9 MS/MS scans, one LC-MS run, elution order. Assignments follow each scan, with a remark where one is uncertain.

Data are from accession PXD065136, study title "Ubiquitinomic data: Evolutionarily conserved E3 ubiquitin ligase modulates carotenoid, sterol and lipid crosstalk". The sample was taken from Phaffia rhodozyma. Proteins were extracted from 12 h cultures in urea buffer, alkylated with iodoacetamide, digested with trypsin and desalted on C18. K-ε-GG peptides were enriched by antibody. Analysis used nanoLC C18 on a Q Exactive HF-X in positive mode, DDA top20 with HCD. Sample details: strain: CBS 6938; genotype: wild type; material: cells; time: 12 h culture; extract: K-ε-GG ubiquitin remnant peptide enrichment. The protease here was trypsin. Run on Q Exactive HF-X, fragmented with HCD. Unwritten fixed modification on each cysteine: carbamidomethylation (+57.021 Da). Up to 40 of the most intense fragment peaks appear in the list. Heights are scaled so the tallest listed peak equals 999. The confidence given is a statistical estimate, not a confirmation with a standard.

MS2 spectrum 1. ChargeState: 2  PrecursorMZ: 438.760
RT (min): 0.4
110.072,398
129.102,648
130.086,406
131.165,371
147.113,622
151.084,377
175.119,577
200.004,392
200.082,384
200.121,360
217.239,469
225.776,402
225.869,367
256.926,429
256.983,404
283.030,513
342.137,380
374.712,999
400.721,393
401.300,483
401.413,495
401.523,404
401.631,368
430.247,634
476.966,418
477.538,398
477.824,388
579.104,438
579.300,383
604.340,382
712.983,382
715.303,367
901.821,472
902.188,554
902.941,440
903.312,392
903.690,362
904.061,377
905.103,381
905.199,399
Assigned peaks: nothing assigned
Peptide call: no reliable match

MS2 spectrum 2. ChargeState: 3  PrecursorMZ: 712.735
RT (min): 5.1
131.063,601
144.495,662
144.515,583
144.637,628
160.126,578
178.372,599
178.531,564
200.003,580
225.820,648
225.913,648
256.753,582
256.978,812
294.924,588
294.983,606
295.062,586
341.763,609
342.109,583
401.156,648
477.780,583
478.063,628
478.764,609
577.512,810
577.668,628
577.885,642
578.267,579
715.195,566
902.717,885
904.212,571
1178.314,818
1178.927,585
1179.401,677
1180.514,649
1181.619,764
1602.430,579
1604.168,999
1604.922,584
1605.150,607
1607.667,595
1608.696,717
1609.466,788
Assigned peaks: nothing assigned
Peptide call: none found

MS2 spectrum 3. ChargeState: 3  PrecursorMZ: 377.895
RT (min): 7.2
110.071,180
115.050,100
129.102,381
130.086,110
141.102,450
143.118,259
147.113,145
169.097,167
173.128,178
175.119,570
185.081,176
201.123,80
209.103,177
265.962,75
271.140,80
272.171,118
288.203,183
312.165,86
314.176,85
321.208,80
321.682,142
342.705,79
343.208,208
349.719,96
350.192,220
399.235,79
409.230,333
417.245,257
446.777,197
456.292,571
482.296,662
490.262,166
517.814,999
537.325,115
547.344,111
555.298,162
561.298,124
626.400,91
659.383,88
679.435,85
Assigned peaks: nothing assigned
Peptide call: none found

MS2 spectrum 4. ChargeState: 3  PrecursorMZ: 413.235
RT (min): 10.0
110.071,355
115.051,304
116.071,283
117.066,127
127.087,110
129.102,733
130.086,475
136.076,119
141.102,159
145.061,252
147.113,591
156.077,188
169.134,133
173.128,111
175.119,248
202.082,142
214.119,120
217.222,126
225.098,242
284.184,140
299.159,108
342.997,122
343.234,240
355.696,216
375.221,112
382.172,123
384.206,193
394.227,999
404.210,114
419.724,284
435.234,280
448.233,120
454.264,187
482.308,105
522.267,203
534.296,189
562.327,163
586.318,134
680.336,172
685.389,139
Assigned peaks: nothing assigned
Peptide call: unknown

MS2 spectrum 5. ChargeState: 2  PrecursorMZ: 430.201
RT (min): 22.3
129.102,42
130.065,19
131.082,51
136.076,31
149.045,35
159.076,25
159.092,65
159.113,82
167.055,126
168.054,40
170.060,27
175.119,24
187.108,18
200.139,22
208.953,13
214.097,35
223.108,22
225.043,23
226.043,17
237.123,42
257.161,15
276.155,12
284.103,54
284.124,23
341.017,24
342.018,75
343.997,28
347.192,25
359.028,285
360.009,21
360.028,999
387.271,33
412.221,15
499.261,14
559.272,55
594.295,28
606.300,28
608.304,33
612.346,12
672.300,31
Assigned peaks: 276.155: y2, 347.192: y3, 559.272: y5, 284.103: b2-17, 159.092: imm(W)
Peptide call: WNPDAKE, probability 50%

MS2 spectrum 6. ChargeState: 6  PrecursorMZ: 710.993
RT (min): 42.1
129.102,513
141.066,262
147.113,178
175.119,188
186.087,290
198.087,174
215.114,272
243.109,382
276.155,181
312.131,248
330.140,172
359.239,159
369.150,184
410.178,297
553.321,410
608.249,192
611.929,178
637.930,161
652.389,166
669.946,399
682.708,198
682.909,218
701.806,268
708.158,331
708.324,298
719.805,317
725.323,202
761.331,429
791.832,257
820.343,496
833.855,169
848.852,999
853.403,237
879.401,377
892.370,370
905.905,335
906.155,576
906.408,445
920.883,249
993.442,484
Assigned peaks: nothing assigned
Peptide call: unidentified

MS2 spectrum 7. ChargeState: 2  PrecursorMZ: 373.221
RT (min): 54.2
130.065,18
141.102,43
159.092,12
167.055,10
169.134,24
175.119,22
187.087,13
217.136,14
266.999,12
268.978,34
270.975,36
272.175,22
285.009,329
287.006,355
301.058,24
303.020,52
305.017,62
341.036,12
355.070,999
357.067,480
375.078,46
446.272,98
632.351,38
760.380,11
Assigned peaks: nothing assigned
Peptide call: unknown

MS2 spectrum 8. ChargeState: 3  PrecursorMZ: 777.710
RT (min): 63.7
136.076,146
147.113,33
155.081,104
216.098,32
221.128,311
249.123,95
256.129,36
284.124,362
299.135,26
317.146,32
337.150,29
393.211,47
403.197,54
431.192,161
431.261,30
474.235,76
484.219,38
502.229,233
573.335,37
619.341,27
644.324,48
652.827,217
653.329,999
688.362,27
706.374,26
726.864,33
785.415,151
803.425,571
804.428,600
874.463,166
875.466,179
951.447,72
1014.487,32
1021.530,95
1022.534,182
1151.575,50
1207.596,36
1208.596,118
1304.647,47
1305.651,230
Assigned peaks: 951.447: y16(2+), 216.098: b2, 317.146: b3, 299.135: b3-18, 136.076: imm(Y)
Peptide call: TNTLPMNYSHQINDQQLSAR, probability 45%
Further peaks fit a co-eluting peptide: TFPGEFAPSSTGQVK (2+, m/z 776.89): 147.113: y1, 249.123: b2, 403.197: b4, 431.261: y4, 619.341: y6, 706.374: y7, 803.425: y8, 874.463: y9, 1021.530: y10, 1207.596: y12, 1304.647: y13

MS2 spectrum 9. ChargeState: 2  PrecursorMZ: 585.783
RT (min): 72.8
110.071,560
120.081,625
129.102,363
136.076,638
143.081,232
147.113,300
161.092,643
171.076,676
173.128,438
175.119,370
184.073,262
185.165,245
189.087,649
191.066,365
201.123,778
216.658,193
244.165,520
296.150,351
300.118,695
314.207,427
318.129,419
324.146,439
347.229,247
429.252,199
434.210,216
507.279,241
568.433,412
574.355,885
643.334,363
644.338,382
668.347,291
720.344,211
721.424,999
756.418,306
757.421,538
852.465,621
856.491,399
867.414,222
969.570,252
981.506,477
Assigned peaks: 191.066: y2, 720.344: b6, 867.414: b7, 434.210: b7(2+), 110.071: imm(H), 120.081: imm(F), 136.076: imm(Y)
Peptide call: SKGHYFFLGD, probability 55%
Further peaks fit a co-eluting peptide: TSEMFGGLTVK (2+, m/z 585.30): 147.113: y1, 189.087: b2, 318.129: b3, 347.229: y3, 574.355: y6, 721.424: y7, 852.465: y8, 981.506: y9